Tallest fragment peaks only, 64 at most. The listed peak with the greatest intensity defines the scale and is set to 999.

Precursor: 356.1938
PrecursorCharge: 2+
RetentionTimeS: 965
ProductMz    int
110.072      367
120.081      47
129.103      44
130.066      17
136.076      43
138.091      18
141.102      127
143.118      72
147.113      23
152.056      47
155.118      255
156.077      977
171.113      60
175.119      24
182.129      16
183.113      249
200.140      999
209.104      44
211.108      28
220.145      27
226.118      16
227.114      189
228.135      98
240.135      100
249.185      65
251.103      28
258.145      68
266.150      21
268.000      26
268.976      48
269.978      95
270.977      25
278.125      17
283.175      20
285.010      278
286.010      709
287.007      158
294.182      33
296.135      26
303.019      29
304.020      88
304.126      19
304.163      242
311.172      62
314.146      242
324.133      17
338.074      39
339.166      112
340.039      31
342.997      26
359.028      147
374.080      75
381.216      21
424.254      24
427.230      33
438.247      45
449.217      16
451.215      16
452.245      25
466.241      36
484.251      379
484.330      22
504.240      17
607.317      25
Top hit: NIGISAH (confidence 98%)
Error: +2.7 ppm; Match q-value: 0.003; Neutral mass: 710.373 Da; Order not fixed by the main ion series: N1-I2
Fragment matches: 200.140: a2, 156.077: y1, 484.251: y5, 110.072: imm(H), 314.146: y3, 227.114: y2, 240.135: int GIS-H2O, 228.135: b2, 143.118: int IG-CO, 258.145: int GIS, 171.113: int IG, 209.104: y2-H2O, 466.241: y5-H2O, 427.230: y4, 211.108: b2-NH3, 296.135: y3-H2O, 381.216: b4-NH3

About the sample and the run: Enzymatic digestion was performed using trypsin. MS/MS on Q Exactive, fragmentation by HCD.